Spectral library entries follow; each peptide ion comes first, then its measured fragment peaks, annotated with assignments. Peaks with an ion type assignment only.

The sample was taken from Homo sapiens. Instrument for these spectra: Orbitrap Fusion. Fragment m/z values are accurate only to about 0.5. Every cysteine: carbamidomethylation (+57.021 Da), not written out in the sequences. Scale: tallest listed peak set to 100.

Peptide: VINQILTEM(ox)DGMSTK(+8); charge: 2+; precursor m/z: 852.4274
155.09:16 (y(1)),185.16:70 (a(2)),213.12:49 (b(2))
256.14:14 (y(2)),327.21:33 (b(3)),343.26:31 (y(3))
455.28:53 (b(4)),474.17:13 (y(4)),531.31:38 (y(5))
551.33:12 (b(5)-NH3),568.38:20 (b(5)),646.37:20 (y(6))
793.29:21 (y(7)),794.32:13 (y(7) M+1),922.39:26 (y(8))
1023.44:76 (y(9)),1024.43:25 (y(9) M+1),1136.48:100 (y(10))
1137.48:50 (y(10) M+1),1249.58:31 (y(11)),1250.56:18 (y(11) M+1)
Reliability: 0.99

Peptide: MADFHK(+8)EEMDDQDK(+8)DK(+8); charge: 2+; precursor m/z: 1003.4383
203.04:22 (b(2)),270.12:60 (y(2)),318.10:87 (b(3))
406.25:80 (y(3)),437.13:24 (a(4)),521.28:32 (y(4))
574.21:90 (a(5)),602.20:84 (b(5)),603.20:33 (b(5) M+1)
632.29:30 (y(5)-NH3),649.31:47 (y(5)),738.29:73 (b(6))
739.30:32 (b(6) M+1),764.31:37 (y(6)),771.52:75 (y(12) 2+)
801.05:26 (b(13) 2+),844.97:89 (y(13) 2+),867.32:47 (b(7))
868.47:29 (b(7) M+1),879.35:22 (y(7)),893.40:24 (y(14)-H2O 2+)
902.48:46 (y(14) 2+),926.57:72 (b(15) 2+),994.54:94 (p-H2O 2+)
1010.34:38 (y(8)),1011.42:28 (y(8) M+1),1139.36:40 (y(9))
1242.42:38 (b(10)),1243.45:23 (b(10) M+1),1268.46:99 (y(10))
1269.42:80 (y(10) M+1),1357.43:26 (b(11)),1387.47:28 (y(11)-NH3)
1404.58:100 (y(11)),1405.55:75 (y(11) M+1),1541.53:30 (y(12))
1542.56:23 (y(12) M+1),1600.52:21 (b(13))
Reliability: 0.99

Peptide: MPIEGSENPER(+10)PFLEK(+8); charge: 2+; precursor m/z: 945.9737
155.06:19 (y(1)),201.09:48 (a(2)),211.07:24 (b(2)-H2O)
229.10:34 (b(2)),266.10:16 (y(2)-H2O),284.22:13 (y(2))
324.16:21 (b(3)-H2O),342.11:81 (b(3)),397.19:28 (y(3))
471.16:29 (b(4)),472.23:13 (b(4) M+1),641.37:32 (y(5))
775.66:29 (y(13) 2+),807.46:25 (y(6)),858.36:15 (b(8))
880.63:100 (y(15) 2+),1016.41:25 (y(8)-NH3),1033.55:92 (y(8))
1034.54:39 (y(8) M+1),1129.49:21 (y(9)-H2O),1147.59:52 (y(9))
1148.56:26 (y(9) M+1),1250.54:18 (b(11)),1276.61:19 (y(10))
1277.62:14 (y(10) M+1),1363.62:40 (y(11)),1364.70:16 (y(11) M+1)
1402.65:12 (y(12)-H2O),1403.69:12 (y(12)-NH3),1420.65:82 (y(12))
1421.62:59 (y(12) M+1),1531.65:20 (y(13)-H2O),1549.63:57 (y(13))
1550.66:59 (y(13) M+1),1662.75:27 (y(14)),1663.67:30 (y(14) M+1)
Reliability: 0.99

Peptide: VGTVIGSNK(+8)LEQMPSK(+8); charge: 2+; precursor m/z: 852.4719
155.12:22 (y(1)),240.14:36 (b(3)-H2O),242.13:14 (y(2))
258.12:36 (b(3)),329.18:14 (a(4)),339.22:100 (y(3))
357.20:21 (b(4)),470.25:17 (y(4) or b(5)),598.30:11 (y(5))
618.01:10 (y(11) 2+ or b(12) 2+),674.49:18 (y(12) 2+ or b(13)-H2O 2+),724.08:9 (y(13) 2+)
727.37:14 (y(6)),774.54:9 (y(14) 2+),803.10:9 (y(15) 2+)
840.41:12 (y(7)),843.61:17 (p-H2O 2+),976.47:10 (y(8))
977.51:11 (b(10)),1090.53:9 (y(9)),1177.62:9 (y(10))
1217.65:11 (b(12)-NH3),1234.57:58 (y(11)),1235.58:43 (y(11) M+1)
1347.64:26 (y(12) or b(13)-H2O),1348.63:27 (b(13)-NH3),1349.58:11 (b(13)-NH3 M+1)
Reliability: 0.99

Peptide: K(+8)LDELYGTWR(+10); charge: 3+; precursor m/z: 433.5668
136.09:100 (imm. Y),159.08:19 (imm. W),167.07:6 (y(1)-H2O)
185.10:24 (y(1)),222.17:4 (a(2)),232.15:5 (b(2)-H2O)
250.15:3 (b(2)),353.12:9 (y(2)-H2O),365.17:5 (b(3))
371.19:12 (y(2)),472.20:8 (y(3)),476.23:7 (b(4)-H2O)
494.22:9 (b(4)),511.21:16 (y(4)-H2O),529.24:47 (y(4))
530.22:8 (y(4) M+1),607.32:8 (b(5)),692.34:14 (y(5))
693.28:3 (y(5) M+1)
Reliability: 0.99